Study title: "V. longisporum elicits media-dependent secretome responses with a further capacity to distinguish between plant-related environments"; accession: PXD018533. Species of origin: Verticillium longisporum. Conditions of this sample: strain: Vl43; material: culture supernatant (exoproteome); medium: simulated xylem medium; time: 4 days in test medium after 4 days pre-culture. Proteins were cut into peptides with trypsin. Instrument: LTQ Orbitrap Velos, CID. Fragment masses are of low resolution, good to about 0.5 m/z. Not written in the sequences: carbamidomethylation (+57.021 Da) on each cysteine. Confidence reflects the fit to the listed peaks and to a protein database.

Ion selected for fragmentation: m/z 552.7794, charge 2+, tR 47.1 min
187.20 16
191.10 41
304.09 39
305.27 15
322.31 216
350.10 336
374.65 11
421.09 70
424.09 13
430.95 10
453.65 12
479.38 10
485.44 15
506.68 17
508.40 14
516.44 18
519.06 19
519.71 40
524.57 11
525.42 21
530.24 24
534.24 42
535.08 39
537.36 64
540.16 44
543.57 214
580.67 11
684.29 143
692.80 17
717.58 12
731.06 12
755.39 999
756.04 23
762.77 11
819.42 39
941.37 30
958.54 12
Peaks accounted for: 537.36: y4+; 684.29: y5+; 755.39: y6+; 350.10: b2+; 421.09: b3+; 540.16: a4+; 543.57: p-H2O++
Match: YWAFYNLK
P(correct): 99%
Modifications: none; Molecular formula: C57H73N11O12; Calculated monoisotopic mass: 1103.5440 Da; Residues the ladder does not order: Y1-W2, Y5-K8